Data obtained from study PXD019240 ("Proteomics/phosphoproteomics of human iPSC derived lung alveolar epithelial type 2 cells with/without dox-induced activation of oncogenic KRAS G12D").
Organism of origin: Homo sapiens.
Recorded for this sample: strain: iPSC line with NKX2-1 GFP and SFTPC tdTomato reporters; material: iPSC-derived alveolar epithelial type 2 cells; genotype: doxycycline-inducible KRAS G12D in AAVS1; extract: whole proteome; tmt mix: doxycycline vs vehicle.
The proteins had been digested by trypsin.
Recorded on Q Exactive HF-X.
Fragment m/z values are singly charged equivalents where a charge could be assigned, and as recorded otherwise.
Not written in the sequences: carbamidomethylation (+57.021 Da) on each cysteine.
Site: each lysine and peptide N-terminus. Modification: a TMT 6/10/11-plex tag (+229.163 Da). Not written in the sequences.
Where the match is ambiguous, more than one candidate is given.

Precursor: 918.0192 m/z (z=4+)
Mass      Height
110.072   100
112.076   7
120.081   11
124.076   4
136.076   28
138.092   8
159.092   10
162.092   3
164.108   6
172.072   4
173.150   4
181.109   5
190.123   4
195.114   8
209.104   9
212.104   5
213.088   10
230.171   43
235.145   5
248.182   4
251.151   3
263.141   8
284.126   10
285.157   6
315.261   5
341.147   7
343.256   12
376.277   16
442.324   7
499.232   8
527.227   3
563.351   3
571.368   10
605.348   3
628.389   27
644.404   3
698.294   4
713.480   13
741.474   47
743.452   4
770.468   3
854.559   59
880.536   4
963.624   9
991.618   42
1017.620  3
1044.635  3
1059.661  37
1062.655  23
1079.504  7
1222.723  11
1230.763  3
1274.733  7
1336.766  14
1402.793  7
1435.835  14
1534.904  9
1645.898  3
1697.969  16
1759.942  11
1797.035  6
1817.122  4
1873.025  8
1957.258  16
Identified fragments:
imm H 110.072
b6 854.559
b5 741.474
whole tag 230.171
b7 991.618
y5 1059.661
imm Y 136.076
b4 628.389
b8 1062.655
y10 1697.969
y1 376.277
y8 1435.835
y7 1336.766
a5 713.480
b1 343.256
y6 1222.723
b15 1759.942
b3 571.368
APD internal 284.126
PD internal 213.088
imm W 159.092
a7 963.624
HA internal 209.104
y9 1534.904
VY internal 263.141
b16 1873.025
b2 442.324
PDAG internal 341.147
b10 1274.733
b12 1402.793
GNL internal 285.157
y11 1797.035
VY-CO internal 235.145
HA-CO internal 181.109
a1 315.261
GN internal 172.072
b8-H2O 1044.635
b14 1645.898
LH internal 251.151
PDAGW internal 527.227
y3 605.348
Candidates, best first:
1. LVEGILHAPDAGWGNLVYVVNYPKDNK	0.99
PTMs: only the fixed ones
Calculated mass: 3668.0335 Da
Precursor mass error: +3.9 ppm
Explained intensity: 84%
Backbone bonds with an ion: 21 of 26
Protein's organism: Homo sapiens
Precursor neutral mass: 3668.048 Da
Residues whose order the peaks leave open: P9-D10, A11-G12, W13-G14, P23-K24, D25-N26